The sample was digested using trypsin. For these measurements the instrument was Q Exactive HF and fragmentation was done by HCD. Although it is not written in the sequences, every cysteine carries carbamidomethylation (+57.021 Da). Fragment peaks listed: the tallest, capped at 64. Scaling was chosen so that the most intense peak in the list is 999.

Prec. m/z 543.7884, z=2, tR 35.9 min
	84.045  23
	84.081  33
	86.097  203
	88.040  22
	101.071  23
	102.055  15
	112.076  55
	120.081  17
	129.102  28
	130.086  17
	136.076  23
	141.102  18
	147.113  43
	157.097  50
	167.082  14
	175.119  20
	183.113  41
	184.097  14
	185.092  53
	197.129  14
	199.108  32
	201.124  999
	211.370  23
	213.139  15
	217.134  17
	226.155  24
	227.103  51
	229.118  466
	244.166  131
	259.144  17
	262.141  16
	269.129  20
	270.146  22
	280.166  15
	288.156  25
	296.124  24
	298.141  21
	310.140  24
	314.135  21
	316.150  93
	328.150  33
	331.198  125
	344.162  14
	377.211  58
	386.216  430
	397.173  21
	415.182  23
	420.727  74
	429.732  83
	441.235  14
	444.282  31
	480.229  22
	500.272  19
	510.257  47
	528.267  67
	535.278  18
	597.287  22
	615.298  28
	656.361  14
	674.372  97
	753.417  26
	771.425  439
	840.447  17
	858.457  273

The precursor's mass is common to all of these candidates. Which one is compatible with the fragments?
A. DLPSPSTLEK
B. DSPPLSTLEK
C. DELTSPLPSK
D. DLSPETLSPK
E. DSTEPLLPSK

DLSPETLSPK, labeled D.

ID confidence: high, 99%
Assigned peaks:
E-H2O immonium	84.05
K-NH3 immonium	84.08
L/I immonium	86.10
a1+	88.04
E immonium	102.06
y1-H2O+	129.10
y1-NH3+	130.09
y1+	147.11
internal-SP-CO	157.10
internal-SP-H2O	167.08
internal-SP	185.09
internal-PE-CO	199.11
a2+	201.12
y2-H2O+	226.16
internal-PE	227.10
b2+	229.12
y2+	244.17
a3+	288.16
internal-SPE-H2O	296.12
b3-H2O+	298.14
internal-PET-H2O	310.14
internal-SPE	314.14
b3+	316.15
internal-PET	328.15
y3+	331.20
y7-H2O++	377.21
y7++	386.22
internal-SPET	415.18
y8-H2O++	420.73
y8++	429.73
internal-PETL	441.24
y4+	444.28
internal-PETLS	528.27
parent-NH3++	535.28
y6-H2O+	656.36
y6+	674.37
y7-H2O+	753.42
y7+	771.43
y8-H2O+	840.45
y8+	858.46